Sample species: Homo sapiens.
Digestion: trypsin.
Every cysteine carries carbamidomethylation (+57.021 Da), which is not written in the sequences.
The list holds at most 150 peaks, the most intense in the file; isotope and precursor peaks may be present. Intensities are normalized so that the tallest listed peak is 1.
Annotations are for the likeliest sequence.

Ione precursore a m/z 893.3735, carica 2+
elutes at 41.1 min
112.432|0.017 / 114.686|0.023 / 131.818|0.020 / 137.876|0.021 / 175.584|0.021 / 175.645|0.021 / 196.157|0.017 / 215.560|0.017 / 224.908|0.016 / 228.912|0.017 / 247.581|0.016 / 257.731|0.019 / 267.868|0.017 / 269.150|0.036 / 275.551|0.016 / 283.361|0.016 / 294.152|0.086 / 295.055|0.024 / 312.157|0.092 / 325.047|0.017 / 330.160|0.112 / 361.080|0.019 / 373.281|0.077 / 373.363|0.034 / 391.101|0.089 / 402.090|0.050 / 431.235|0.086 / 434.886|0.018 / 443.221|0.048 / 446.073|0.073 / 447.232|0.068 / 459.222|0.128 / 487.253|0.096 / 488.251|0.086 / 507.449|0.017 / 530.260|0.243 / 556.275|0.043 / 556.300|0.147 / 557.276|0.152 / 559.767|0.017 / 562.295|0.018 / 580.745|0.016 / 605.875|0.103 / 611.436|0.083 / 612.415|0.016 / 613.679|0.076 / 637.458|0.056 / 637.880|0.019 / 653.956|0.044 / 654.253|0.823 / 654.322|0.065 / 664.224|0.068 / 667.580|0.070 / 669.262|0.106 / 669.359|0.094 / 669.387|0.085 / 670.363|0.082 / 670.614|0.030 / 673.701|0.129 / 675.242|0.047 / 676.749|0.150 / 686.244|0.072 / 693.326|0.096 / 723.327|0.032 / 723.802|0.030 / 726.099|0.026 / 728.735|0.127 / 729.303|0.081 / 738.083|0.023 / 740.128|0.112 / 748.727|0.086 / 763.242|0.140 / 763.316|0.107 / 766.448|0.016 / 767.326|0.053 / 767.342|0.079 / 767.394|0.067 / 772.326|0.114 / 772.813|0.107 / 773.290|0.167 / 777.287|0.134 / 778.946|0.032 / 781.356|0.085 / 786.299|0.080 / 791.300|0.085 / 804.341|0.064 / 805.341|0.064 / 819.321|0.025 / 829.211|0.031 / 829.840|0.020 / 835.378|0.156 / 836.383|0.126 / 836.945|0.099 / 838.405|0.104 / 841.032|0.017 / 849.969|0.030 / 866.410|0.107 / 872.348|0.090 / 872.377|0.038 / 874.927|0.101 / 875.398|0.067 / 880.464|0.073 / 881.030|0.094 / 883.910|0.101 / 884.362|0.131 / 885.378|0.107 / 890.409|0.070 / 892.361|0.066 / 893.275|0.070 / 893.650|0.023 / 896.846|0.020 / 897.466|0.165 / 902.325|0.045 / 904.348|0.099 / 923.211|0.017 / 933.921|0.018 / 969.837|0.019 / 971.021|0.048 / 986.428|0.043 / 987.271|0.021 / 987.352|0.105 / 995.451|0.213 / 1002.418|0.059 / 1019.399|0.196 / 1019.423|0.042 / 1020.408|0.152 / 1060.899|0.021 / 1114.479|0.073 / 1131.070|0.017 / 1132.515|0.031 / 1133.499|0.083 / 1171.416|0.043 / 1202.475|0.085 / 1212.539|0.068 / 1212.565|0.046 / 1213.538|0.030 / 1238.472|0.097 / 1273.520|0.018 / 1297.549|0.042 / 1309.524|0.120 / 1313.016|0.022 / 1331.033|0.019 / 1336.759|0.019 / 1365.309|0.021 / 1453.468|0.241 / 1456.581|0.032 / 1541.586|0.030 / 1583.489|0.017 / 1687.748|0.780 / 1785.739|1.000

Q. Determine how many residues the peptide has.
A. The peptide has 14 residues.

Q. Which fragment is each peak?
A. 487.253: y4; 654.253: y5 +S[Phospho]; 767.326: y6 +L; 866.410: y7 +V; 995.451: y8 +E; 1238.472: y9 +Y[Phospho]; 1309.524: y10 +A; 1456.581: y11 +F; 772.326: y12++ +S; 330.160: b3 +EIS; 791.300: b6 +FAY[Phospho]; 1019.423: b8 +EV; 1132.515: b9 +L; 556.275: y5-H3PO4; 669.359: y6-H3PO4; 897.466: y8-H3PO4; 723.327: y12-H3PO4++; 763.316: y12-H2O++; 312.157: b3-H2O; 459.222: b4-H2O; 530.260: b5-H2O; 773.290: b6-H2O; 902.325: b7-H2O; 1114.479: b9-H2O; 884.362: precursor-H2O++; 1785.739: precursor; 670.363: y6-H3PO4 isotope

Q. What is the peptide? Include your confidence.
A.
1) EISFAY[Phospho]EVLS[Phospho]NPEK, probability 99%

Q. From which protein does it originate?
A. DnaJ homolog subfamily A member 2 (DNAJA2, O60884), residues 49 to 62.